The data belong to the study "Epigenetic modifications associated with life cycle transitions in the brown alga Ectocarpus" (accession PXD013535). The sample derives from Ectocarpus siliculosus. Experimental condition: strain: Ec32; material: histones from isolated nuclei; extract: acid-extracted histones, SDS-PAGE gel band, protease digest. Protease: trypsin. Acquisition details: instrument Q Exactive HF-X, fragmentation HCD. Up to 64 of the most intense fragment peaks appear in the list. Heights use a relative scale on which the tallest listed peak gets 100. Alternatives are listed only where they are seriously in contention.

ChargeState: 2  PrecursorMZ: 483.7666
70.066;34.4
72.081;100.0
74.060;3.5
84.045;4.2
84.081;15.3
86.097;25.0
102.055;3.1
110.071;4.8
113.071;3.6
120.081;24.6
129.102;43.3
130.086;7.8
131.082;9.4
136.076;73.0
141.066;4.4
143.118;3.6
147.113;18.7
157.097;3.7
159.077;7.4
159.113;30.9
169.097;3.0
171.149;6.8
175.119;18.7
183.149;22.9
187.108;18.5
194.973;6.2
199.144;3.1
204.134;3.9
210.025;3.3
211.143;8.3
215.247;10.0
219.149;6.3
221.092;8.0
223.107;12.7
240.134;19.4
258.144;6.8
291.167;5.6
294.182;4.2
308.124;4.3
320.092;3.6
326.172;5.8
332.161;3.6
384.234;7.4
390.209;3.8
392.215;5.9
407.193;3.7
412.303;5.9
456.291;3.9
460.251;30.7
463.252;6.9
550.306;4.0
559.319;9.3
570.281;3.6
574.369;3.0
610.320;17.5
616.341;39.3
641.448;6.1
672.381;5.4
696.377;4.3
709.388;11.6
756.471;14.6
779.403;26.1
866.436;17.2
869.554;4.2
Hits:
1. GTVVFATSGK | 99%
Monoisotopic mass: 965.5182 Da; Precursor error: +0.5 ppm; Bonds covered: 8 of 9; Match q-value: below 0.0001; Protein: peptidylprolyl isomerase (Esi_0074_0004, D8LSI0); Taxon: Ectocarpus siliculosus; Observed mass: 965.519 Da; Order not shown by the fragments: G1-T2
Fragment matches:
imm(V): 72.08
imm(T): 74.06
imm(K-NH3): 84.08
imm(F): 120.08
y1-H2O: 129.10
y1-NH3: 130.09
a2: 131.08
b2-H2O: 141.07
y1: 147.11
b2: 159.08
y2-NH3: 187.11
y2: 204.13
b3-H2O: 240.13
b3: 258.14
y3: 291.17
y4: 392.22
FATS internal: 407.19
y5: 463.25
y6: 610.32
y7: 709.39